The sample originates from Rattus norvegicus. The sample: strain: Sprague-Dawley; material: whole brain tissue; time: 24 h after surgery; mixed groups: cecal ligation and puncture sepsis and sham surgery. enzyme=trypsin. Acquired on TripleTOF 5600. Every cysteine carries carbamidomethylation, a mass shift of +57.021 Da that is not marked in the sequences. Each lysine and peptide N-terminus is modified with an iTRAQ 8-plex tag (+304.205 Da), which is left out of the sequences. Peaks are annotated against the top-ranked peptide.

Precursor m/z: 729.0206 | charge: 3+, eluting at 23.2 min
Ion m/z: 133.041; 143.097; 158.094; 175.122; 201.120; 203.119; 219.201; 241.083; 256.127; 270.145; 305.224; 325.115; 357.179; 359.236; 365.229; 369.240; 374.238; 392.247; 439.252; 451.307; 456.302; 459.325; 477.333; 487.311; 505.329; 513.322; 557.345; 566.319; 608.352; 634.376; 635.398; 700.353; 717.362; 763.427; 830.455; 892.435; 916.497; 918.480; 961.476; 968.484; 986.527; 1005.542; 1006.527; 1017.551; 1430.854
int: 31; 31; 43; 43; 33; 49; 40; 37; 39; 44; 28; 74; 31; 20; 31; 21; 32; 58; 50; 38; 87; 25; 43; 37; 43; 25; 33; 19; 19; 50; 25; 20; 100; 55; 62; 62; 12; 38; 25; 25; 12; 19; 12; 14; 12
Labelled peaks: y1 at 175.122; y3 at 359.236; y4 at 456.302; y5 at 557.345; y6 at 717.362; y7 at 830.455; b1 at 392.247; b2 at 505.329; b3 at 634.376; b4 at 763.427; y1-NH3 at 158.094; y6-NH3 at 700.353; y9-H2O at 986.527; b2-H2O at 487.311; a2 at 477.333; int. TPA at 270.145
Match: SLEEECESSLCTPALR 0.99
Chemical formula: C82[13C]7H149N24[15N]O34S2 | Calculated mass: 2184.0345 Da | Precursor mass error: +2.5 ppm | Protein's organism: Rattus norvegicus